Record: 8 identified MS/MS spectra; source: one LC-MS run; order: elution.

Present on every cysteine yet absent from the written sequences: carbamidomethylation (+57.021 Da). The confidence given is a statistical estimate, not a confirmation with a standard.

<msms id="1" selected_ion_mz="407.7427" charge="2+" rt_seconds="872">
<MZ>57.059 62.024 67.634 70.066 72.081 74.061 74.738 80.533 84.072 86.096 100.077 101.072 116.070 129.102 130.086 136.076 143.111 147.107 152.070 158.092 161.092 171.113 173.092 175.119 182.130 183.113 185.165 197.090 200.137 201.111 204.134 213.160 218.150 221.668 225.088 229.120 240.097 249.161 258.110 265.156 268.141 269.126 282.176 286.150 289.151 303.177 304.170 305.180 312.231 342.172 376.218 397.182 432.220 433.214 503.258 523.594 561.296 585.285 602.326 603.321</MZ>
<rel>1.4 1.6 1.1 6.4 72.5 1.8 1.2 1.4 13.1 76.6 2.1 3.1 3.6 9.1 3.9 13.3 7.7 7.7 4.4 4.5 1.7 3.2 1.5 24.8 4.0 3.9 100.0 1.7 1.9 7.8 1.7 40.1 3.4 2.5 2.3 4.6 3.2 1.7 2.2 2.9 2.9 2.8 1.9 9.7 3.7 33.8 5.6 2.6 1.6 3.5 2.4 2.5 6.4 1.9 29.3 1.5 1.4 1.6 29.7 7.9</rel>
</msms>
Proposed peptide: VLVAEQR [very strong, 99%]
Fragment assignments:
- 175.119: y1
- 303.177: y2
- 432.220: y3
- 503.258: y4
- 602.326: y5
- 213.160: b2
- 312.231: b3
- 158.092: y1-NH3
- 286.150: y2-NH3
- 185.165: a2
- 171.113: int VA
- 240.097: int EQ-H2O
- 258.110: int EQ
- 72.081: Imm-V
- 86.096: Imm-L/I
- 101.072: Imm-Q

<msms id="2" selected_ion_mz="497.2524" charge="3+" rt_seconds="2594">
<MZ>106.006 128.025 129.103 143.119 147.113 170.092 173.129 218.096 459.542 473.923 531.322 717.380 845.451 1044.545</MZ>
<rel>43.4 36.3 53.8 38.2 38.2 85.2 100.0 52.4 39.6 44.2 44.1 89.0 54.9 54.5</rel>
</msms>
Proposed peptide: NMSIAQQADEVRK [strong, 90%]
Fragment assignments:
- 147.113: y1
- 531.322: y4
- 717.380: y6
- 845.451: y7
- 1044.545: y9
- 129.103: y1-H2O
- 218.096: a2

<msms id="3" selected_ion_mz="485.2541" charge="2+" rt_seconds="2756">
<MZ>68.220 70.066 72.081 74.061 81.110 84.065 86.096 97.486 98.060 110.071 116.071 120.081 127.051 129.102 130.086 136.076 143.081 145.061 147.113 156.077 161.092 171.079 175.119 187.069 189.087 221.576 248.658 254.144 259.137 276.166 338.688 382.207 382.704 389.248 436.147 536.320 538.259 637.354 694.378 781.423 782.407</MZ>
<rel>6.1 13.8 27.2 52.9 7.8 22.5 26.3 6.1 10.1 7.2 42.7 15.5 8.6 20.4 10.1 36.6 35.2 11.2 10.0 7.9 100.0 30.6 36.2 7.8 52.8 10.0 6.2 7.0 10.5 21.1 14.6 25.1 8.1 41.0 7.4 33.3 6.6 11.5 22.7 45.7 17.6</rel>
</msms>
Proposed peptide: TSSGTFLTR [very strong, 99%]
Fragment assignments:
- 175.119: y1
- 276.166: y2
- 389.248: y3
- 536.320: y4
- 694.378: y6
- 781.423: y7
- 189.087: b2
- 259.137: y2-NH3
- 338.688: y6-H2O++
- 382.207: y7-H2O++
- 382.704: y7-NH3++
- 171.079: b2-H2O
- 74.061: a1
- 161.092: a2
- 127.051: int SG-H2O
- 145.061: int SG
- 86.096: Imm-L/I
- 120.081: Imm-F

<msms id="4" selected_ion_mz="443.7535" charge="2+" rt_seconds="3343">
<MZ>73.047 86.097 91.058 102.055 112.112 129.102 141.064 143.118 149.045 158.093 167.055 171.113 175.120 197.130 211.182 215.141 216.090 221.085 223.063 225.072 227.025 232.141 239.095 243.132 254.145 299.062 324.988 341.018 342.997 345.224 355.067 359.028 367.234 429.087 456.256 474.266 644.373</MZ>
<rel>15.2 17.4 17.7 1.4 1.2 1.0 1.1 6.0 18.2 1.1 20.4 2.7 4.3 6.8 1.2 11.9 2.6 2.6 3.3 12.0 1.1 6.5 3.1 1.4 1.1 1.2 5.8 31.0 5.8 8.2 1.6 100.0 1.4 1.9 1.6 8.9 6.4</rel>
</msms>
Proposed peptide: ELGLEIGR [very strong, 99%]
Fragment assignments:
- 175.120: y1
- 232.141: y2
- 345.224: y3
- 474.266: y4
- 644.373: y6
- 243.132: b2
- 158.093: y1-NH3
- 456.256: y4-H2O
- 102.055: a1
- 215.141: a2
- 86.097: Imm-L/I

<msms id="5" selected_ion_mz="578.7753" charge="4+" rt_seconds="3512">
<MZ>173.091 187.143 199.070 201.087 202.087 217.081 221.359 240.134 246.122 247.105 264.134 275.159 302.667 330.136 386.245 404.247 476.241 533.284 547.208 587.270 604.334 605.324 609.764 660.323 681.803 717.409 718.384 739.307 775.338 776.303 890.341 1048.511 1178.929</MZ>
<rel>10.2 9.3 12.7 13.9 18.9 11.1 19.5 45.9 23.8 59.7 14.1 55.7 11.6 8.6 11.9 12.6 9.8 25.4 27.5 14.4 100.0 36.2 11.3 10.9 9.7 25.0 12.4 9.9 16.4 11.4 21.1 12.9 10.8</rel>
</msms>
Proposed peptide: QYGSELDDKEVDDTIAEEKK [strong, 90%]
Fragment assignments:
- 404.247: y3
- 533.284: y4
- 302.667: y5++
- 717.409: y6
- 1048.511: y9
- 547.208: b5-H2O
- 776.303: b7-NH3
- 890.341: b8-H2O
- 264.134: a2
- 173.091: int AE-CO
- 199.070: int SE-H2O
- 201.087: int AE
- 217.081: int SE

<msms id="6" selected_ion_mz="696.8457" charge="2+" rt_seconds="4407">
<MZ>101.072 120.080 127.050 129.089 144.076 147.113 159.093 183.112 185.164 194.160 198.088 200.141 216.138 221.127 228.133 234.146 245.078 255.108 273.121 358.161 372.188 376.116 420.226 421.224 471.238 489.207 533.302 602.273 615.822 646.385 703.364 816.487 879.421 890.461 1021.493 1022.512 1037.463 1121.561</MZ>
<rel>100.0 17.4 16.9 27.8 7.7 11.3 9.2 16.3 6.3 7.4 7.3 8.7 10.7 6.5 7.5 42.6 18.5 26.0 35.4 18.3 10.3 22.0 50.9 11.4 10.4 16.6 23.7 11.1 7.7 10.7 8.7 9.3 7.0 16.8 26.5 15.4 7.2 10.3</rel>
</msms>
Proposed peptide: GSQVMDEILWSK [very strong, 99%]
Fragment assignments:
- 147.113: y1
- 234.146: y2
- 420.226: y3
- 533.302: y4
- 646.385: y5
- 890.461: y7
- 1021.493: y8
- 273.121: b3
- 372.188: b4
- 216.138: y2-H2O
- 615.822: y10-H2O++
- 127.050: b2-H2O
- 255.108: b3-H2O
- 200.141: int QV-CO
- 228.133: int QV
- 245.078: int DE
- 358.161: int DEI
- 376.116: int MDE
- 101.072: Imm-Q
- 159.093: Imm-W

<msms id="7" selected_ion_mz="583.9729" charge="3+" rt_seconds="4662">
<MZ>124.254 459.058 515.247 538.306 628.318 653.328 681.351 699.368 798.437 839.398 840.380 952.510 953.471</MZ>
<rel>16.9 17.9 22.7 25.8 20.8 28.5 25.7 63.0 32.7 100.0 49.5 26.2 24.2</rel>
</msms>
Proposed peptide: KAEDALAVLGEDYLSR [strong, 90%]
Fragment assignments:
- 538.306: y4
- 653.328: y5
- 839.398: y7
- 515.247: b5
- 699.368: b7
- 798.437: b8
- 681.351: b7-H2O

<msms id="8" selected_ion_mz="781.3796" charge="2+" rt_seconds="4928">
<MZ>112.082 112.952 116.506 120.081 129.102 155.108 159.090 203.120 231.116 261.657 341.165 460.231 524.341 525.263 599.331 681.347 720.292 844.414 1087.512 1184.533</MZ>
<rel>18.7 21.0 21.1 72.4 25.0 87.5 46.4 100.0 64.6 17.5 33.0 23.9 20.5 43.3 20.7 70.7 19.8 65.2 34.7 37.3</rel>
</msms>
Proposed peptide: VMFPGWYGVGSSFK [strong, 90%]
Fragment assignments:
- 525.263: y5
- 681.347: y7
- 844.414: y8
- 1087.512: y10
- 231.116: b2
- 129.102: y1-H2O
- 203.120: a2
- 120.081: Imm-F
- 159.090: Imm-W

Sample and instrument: Species in the dataset: Streptococcus pneumoniae TIGR4 and Streptococcus pneumoniae D39. Experimental condition: strain: TIGR4; genotype: wild type; material: cell lysate; extract: size-exclusion fractions 4-5, >10 kDa, SDS-PAGE band. Digestion enzyme: trypsin. The instrument used was Q Exactive HF.